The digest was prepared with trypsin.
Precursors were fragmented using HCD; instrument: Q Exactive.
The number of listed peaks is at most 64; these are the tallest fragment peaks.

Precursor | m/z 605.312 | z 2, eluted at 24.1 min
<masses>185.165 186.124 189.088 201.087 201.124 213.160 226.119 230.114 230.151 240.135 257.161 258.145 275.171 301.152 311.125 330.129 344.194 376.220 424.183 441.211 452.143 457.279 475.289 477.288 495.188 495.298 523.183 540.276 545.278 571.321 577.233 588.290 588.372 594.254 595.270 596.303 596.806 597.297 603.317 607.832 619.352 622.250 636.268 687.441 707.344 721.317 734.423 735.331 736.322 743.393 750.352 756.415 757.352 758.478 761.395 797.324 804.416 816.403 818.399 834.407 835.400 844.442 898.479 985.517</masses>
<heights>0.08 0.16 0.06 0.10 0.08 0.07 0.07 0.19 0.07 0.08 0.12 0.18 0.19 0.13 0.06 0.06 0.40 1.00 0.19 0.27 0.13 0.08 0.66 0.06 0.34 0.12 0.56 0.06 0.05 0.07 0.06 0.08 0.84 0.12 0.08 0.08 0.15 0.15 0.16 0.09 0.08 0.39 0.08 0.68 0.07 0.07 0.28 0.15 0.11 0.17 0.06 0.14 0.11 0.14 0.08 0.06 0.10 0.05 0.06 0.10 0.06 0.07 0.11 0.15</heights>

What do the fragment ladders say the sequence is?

For precursor m/z 605.312 and charge 2+: neutral mass 1208.609 Da.

Reading the y ions from the C-terminus, with water plus a proton (19.018) as the start:
y2 275.171: +256.153 = a gap (could be K + Q, in either order)
y3 376.220: +101.049 = T
y4 475.289: +99.069 = V
y5 588.372: +113.083 = L/I
y6 687.441: +99.069 = V
y7 758.478: +71.037 = A
Last y -> MH+ (whole peptide): 451.14 = an unread stretch

b series, read from the N-terminus, starting from a proton (1.007):
b2 186.124: +185.117 = a gap (could be G + K, in either order)
b3 301.152: +115.028 = D
b4 452.143: +150.991 = C(+47.98)
b5 523.183: +71.040 = A
b6 622.250: +99.067 = V
b7 735.331: +113.081 = L/I
b8 834.407: +99.076 = V
What remains between the final b ion and the whole peptide (MH+, less water)? 357.20 = an unread stretch

What the steps support is [185.117]DC(triox)AVLVT[256.153]; they leave the rest open. Leu and Ile weigh the same, so both are written L.

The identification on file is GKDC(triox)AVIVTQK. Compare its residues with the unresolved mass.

Gap 185.117 -> GK (185.116)
Gap 256.153 -> QK (256.154)
Calculated mass 1208.607 Da; observed 1208.609 Da.

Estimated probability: 0.90
Matched peaks: 376.220 y3+; 588.372 y5+; 687.441 y6+; 475.289 y4+; 523.183 b5+; 622.250 b6+; 495.188 a5+; 230.114 int. TQ; 275.171 y2+; 258.145 y2-NH3+; 186.124 b2+; 735.331 b7+; 758.478 y7+; 301.152 b3+; 452.143 b4+; 594.254 a6+; 257.161 y2-H2O+; 834.407 b8+; 596.303 precursor-H2O++; 457.279 y4-H2O+; 185.165 int. VI-CO; 201.124 int. VT; 707.344 a7+; 213.160 int. VI